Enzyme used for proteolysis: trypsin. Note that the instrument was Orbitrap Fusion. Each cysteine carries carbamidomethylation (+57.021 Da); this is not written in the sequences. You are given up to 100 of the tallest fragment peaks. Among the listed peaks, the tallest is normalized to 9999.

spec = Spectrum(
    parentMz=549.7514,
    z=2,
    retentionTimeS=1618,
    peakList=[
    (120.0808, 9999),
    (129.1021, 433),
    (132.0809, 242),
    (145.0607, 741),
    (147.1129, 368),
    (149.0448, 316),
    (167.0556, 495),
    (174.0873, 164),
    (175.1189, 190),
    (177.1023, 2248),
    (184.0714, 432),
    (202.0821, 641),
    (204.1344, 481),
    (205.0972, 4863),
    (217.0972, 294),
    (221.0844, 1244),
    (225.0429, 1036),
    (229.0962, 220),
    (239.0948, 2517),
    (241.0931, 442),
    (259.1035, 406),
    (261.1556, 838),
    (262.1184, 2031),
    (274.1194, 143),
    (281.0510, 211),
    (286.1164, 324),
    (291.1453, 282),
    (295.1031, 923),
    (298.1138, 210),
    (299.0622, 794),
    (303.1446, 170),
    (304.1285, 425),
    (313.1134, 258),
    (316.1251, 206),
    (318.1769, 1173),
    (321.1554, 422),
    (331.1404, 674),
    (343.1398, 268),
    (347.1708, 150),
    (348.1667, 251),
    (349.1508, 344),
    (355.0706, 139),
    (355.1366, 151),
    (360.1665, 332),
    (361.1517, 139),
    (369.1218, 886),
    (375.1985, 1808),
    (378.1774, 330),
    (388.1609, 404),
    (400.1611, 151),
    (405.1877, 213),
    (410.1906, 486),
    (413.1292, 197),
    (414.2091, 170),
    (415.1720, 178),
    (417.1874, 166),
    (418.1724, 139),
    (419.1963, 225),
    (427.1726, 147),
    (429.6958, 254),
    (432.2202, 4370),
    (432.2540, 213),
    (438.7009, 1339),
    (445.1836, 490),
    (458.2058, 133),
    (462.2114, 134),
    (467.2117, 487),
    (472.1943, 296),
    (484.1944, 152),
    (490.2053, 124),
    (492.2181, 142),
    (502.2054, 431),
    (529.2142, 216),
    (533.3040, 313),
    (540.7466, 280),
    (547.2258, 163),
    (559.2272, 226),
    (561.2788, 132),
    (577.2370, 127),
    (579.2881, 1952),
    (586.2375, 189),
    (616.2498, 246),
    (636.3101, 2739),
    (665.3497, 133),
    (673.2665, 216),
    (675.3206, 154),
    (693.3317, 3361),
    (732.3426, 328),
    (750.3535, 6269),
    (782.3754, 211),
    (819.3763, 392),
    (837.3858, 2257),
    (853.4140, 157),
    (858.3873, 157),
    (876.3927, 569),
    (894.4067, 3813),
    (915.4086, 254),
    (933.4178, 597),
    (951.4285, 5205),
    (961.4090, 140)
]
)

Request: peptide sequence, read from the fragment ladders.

Charge 2+ and m/z 549.7514 put the neutral mass of the precursor at 1097.488 Da.

y ladder, read from the C-terminal end, beginning with water plus a proton (19.018):
y1 147.1129: +128.0951 = K
y2 204.1344: +57.0215 = G
y3 261.1556: +57.0212 = G
y4 318.1769: +57.0213 = G
y5 375.1985: +57.0216 = G
y6 432.2202: +57.0217 = G
y7 579.2881: +147.0679 = F
y8 636.3101: +57.0220 = G
y9 693.3317: +57.0216 = G
y10 750.3535: +57.0218 = G
y11 837.3858: +87.0323 = S
y12 894.4067: +57.0209 = G
y13 951.4285: +57.0218 = G
Subtract the last y ion from the whole peptide (MH+): 147.07 = F

b ladder, starting at 1.007 for a proton, read from the N-terminus:
b2 205.0972: +204.0899 = a gap that could be F + G
b3 262.1184: +57.0212 = G
b4 349.1508: +87.0324 = S

Spectrum assigned to FGGSGGGFGGGGGK (calc. 1097.489 Da).

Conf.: secure, 99%
Labelled peaks: [(120.0808, "imm. F"), (129.1021, "y1-H2O"), (145.0607, "int. GS"), (147.1129, "y1"), (177.1023, "a2"), (184.0714, "int. GGS-H2O"), (202.0821, "int. GGS"), (204.1344, "y2"), (205.0972, "b2"), (259.1035, "int. GGSG"), (261.1556, "y3"), (262.1184, "b3"), (318.1769, "y4"), (321.1554, "a4"), (331.1404, "b4-H2O"), (347.1708, "y9++"), (349.1508, "b4"), (375.1985, "y5"), (388.1609, "b5-H2O"), (410.1906, "y11-H2O++"), (419.1963, "y11++"), (432.2202, "y6"), (438.7009, "y12-H2O++"), (445.1836, "b6-H2O"), (467.2117, "y13-H2O++"), (502.2054, "b7-H2O"), (540.7466, "p-H2O++"), (579.2881, "y7"), (636.3101, "y8"), (693.3317, "y9"), (750.3535, "y10"), (819.3763, "y11-H2O"), (837.3858, "y11"), (876.3927, "y12-H2O"), (894.4067, "y12"), (933.4178, "y13-H2O"), (951.4285, "y13")]